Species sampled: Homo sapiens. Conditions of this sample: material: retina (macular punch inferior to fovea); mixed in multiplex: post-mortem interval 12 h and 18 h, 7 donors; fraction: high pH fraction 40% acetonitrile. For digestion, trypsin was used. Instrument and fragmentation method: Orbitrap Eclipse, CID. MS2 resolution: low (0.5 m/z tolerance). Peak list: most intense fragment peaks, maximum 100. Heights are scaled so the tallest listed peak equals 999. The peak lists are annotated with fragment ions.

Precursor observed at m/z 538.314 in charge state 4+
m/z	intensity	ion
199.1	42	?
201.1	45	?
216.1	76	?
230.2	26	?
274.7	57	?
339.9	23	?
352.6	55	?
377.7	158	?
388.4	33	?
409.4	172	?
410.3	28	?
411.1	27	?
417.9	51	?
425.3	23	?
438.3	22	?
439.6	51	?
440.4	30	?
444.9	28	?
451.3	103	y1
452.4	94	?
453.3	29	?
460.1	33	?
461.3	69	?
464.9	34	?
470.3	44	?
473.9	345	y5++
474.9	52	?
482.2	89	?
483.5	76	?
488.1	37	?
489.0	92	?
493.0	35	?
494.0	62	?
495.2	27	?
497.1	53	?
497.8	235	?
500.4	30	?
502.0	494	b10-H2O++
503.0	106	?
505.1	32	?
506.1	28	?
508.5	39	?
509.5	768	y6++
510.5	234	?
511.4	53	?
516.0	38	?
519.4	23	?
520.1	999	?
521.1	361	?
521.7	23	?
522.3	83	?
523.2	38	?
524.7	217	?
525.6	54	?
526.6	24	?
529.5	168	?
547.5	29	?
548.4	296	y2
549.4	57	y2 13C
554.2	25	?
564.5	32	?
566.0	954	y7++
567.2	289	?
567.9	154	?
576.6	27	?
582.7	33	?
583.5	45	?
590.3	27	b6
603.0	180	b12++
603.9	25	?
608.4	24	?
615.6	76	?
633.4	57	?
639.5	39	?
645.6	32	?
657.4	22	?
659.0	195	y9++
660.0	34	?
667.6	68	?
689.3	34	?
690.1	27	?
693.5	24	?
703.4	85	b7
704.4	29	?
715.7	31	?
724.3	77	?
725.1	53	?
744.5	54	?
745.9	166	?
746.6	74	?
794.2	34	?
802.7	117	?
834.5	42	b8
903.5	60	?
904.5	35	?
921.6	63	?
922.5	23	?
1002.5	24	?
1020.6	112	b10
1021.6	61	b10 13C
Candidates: {"YAGLQGLMSVLAEIRPK[+304.2071]": "near certain, 99%"}
Modifications: a TMTpro tag on K17 | Matched intensity: 36% | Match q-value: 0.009 | From protein: Glycogen debranching enzyme (AGL, P35573) | Location: 933-949 | Protein's organism: Homo sapiens